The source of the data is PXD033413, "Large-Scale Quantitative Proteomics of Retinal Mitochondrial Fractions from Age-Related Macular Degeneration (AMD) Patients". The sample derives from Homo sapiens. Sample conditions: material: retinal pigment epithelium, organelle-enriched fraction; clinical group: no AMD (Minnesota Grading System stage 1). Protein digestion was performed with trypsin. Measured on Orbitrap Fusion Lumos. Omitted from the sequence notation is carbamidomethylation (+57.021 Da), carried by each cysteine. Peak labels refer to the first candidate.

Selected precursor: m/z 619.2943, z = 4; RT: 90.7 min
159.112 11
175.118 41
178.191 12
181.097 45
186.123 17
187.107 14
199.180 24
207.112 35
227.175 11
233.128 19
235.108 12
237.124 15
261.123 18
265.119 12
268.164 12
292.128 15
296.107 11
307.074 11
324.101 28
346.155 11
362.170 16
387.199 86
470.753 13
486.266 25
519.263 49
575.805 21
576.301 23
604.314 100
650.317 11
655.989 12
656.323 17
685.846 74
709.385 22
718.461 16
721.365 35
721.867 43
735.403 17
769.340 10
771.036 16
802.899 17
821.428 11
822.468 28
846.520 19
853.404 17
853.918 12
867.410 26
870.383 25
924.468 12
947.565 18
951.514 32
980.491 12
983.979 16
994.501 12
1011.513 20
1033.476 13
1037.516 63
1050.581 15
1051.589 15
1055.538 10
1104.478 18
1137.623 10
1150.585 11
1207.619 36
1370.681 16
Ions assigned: y1 (175.12), y3 (387.20), y4 (486.27), y7 (867.41), y8 (980.49), y9 (1037.52), y9(2+) (519.26), y10 (1150.59), y10(2+) (575.81), y11 (1207.62), y11(2+) (604.31), y12 (1370.68), y12(2+) (685.85), y13(2+) (721.37), y14(2+) (802.90), y17(3+) (655.99), y20(3+) (771.04), b2 (324.10), b6 (769.34), b7 (870.38), b9 (1104.48), a2 (296.11), int. GK (186.12), int. YA-CO (207.11), int. PY-CO (233.13), int. YA (235.11), int. YT-CO (237.12), int. PY (261.12), int. YT (265.12), int. AYG (292.13), int. CGK (346.16), int. PYT (362.17), y17(3+) M+1 (656.32), y13(2+) M+1 (721.87)
Peptide call: YCGKPYTYAYGLGLN(-nh3)HFVPDR - moderate
Observed mass: 2473.148 Da